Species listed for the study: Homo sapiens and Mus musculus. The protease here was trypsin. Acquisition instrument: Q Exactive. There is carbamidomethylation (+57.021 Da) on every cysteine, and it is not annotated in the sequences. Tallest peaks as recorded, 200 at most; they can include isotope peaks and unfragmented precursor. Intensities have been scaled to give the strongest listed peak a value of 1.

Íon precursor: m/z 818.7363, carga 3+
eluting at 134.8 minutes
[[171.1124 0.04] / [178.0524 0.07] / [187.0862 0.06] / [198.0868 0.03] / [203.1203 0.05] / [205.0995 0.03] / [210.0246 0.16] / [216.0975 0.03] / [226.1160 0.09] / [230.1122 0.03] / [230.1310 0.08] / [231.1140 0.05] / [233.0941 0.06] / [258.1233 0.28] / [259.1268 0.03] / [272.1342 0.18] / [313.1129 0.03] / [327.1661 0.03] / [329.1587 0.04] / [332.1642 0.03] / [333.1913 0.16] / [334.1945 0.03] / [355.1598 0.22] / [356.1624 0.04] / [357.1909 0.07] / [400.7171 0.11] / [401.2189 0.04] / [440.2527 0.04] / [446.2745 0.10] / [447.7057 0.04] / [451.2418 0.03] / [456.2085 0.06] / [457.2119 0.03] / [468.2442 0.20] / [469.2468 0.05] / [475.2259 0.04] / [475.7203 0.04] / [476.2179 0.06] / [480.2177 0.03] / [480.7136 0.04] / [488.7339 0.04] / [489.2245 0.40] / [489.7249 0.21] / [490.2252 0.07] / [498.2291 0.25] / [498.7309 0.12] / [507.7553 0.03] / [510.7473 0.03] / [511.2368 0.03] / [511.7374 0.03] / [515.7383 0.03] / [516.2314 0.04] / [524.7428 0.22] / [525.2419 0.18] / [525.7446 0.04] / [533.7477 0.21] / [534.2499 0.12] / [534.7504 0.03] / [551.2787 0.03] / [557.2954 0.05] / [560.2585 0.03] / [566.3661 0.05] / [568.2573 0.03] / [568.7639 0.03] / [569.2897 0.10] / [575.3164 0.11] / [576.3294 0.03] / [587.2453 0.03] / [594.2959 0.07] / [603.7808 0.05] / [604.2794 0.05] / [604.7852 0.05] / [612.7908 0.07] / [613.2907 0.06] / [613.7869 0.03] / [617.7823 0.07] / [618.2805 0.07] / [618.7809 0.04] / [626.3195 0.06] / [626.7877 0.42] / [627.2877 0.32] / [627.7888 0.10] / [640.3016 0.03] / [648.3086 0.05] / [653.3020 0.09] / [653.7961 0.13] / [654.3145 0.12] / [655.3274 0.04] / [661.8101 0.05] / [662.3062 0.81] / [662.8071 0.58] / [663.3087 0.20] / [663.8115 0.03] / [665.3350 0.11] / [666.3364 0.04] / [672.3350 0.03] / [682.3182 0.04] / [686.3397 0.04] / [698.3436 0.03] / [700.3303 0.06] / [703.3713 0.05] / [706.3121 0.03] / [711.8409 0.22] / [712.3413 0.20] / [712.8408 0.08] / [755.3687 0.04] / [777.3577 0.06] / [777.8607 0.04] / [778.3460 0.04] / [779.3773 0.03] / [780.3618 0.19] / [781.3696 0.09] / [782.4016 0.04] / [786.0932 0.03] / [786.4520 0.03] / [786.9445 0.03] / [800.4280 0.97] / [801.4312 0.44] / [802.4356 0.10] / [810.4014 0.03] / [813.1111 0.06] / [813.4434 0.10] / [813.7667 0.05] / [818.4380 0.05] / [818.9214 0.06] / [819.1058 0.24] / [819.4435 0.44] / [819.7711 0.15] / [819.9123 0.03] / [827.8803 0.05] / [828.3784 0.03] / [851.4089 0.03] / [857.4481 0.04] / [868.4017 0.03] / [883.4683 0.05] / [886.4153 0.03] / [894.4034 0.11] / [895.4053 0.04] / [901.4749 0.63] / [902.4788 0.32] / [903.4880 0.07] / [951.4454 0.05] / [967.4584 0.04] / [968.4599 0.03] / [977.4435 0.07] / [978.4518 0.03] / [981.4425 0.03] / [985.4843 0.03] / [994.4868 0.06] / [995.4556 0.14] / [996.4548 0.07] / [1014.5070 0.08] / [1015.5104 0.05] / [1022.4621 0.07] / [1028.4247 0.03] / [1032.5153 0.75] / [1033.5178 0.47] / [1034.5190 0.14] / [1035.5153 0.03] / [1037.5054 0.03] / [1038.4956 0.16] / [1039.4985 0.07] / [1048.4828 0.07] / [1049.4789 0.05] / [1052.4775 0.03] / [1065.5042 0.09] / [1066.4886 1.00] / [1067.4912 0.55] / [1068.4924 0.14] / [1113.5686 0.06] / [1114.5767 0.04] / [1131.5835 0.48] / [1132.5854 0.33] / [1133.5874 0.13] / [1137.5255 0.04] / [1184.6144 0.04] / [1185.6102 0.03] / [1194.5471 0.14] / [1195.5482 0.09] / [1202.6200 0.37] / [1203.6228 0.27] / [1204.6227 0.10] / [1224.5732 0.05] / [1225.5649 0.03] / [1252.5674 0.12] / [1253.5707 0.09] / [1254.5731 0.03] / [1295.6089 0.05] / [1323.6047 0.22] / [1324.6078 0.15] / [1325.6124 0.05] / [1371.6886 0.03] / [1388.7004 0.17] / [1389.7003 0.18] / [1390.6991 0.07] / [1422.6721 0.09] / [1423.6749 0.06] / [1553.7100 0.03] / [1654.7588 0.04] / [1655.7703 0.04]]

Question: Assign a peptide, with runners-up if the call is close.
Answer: N[Deamidated]RPPGAADNTAWAVMTPQELWK (prob. 0.98)

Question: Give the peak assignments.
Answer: 333.1913 (y2); 446.2745 (y3); 575.3164 (y4); 703.3713 (y5); 800.4280 (y6); 400.7171 (y6²⁺); 901.4749 (y7); 451.2418 (y7²⁺); 1032.5153 (y8); 1131.5835 (y9); 1202.6200 (y10); 1388.7004 (y11); 272.1342 (b2); 594.2959 (b6); 665.3350 (b7); 780.3618 (b8); 894.4034 (b9); 447.7057 (b9²⁺); 995.4556 (b10); 498.2291 (b10²⁺); 1066.4886 (b11); 533.7477 (b11²⁺); 1252.5674 (b12); 626.7877 (b12²⁺); 1323.6047 (b13); 662.3062 (b13²⁺); 1422.6721 (b14); 711.8409 (b14²⁺); 1553.7100 (b15); 777.3577 (b15²⁺); 1654.7588 (b16); 827.8803 (b16²⁺); 883.4683 (y7-H2O); 1014.5070 (y8-H2O); 507.7553 (y8-H2O²⁺); 1113.5686 (y9-H2O); 557.2954 (y9-H2O²⁺); 1184.6144 (y10-H2O); 648.3086 (b7-NH3); 977.4435 (b10-H2O); 489.2245 (b10-H2O²⁺); 1048.4828 (b11-H2O); 524.7428 (b11-H2O²⁺); 617.7823 (b12-H2O²⁺); 653.3020 (b13-H2O²⁺); 653.7961 (b13-NH3²⁺); 967.4584 (a10); 1038.4956 (a11); 1224.5732 (a12); 1295.6089 (a13); 171.1124 (int AV); 198.0868 (int NT-H2O); 203.1203 (int VM-CO); 205.0995 (int MT-CO); 216.0975 (int NT); 226.1160 (int PQ); 231.1140 (int VM); 233.0941 (int MT); 258.1233 (int AW); 327.1661 (int TPQ); 329.1587 (int AWA); 332.1642 (int VMT); 355.1598 (int PQE); 357.1909 (int WAV); 456.2085 (int TPQE); 468.2442 (int PQEL); 259.1268 (int AW 13C); 334.1945 (y2 13C); 356.1624 (int PQE 13C); 401.2189 (y6²⁺ 13C); 457.2119 (int TPQE 13C); 469.2468 (int PQEL 13C); 489.7249 (b10-H2O²⁺ 13C); 490.2252 (b10-H2O²⁺ 13C2); 498.7309 (b10²⁺ 13C); 525.2419 (b11-H2O²⁺ 13C); 525.7446 (b11-H2O²⁺ 13C2); 534.2499 (b11²⁺ 13C); 534.7504 (b11²⁺ 13C2); 618.2805 (b12-H2O²⁺ 13C); 618.7809 (b12-H2O²⁺ 13C2); 627.2877 (b12²⁺ 13C); 627.7888 (b12²⁺ 13C2); 662.8071 (b13²⁺ 13C); 663.3087 (b13²⁺ 13C2); 663.8115 (b13²⁺ 13C3); 666.3364 (b7 13C); 712.3413 (b14²⁺ 13C); 712.8408 (b14²⁺ 13C2); 777.8607 (b15²⁺ 13C); 781.3696 (b8 13C); 801.4312 (y6 13C); 802.4356 (y6 13C2); 828.3784 (b16²⁺ 13C); 895.4053 (b9 13C); 902.4788 (y7 13C); 903.4880 (y7 13C2); 968.4599 (a10 13C); 978.4518 (b10-H2O 13C); 996.4548 (b10 13C); 1015.5104 (y8-H2O 13C); 1033.5178 (y8 13C); 1034.5190 (y8 13C2); 1035.5153 (y8 13C3); 1039.4985 (a11 13C); 1049.4789 (b11-H2O 13C); 1067.4912 (b11 13C); 1068.4924 (b11 13C2); 1114.5767 (y9-H2O 13C); 1132.5854 (y9 13C); 1133.5874 (y9 13C2); 1185.6102 (y10-H2O 13C); 1203.6228 (y10 13C); 1204.6227 (y10 13C2); 1253.5707 (b12 13C); 1254.5731 (b12 13C2); 1324.6078 (b13 13C); 1325.6124 (b13 13C2); 1389.7003 (y11 13C); 1390.6991 (y11 13C2); 1423.6749 (b14 13C); 1655.7703 (b16 13C)

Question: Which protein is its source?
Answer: Clustered mitochondria protein homolog (CLUH, O75153, Homo sapiens), residues 875 to 896 (shared; other genes: 1).

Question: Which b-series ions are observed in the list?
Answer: b2, b6, b7, b8, b9, b10, b11, b12, b13, b14, b15 and b16.

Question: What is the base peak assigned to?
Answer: Ion b11 is the peak at m/z 1066.4886: the first 11 residues (NRPPGAADNTA), charge 1+.

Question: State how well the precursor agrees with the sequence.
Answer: The m/z should be 818.7339 in theory, so the error is +3.0 ppm.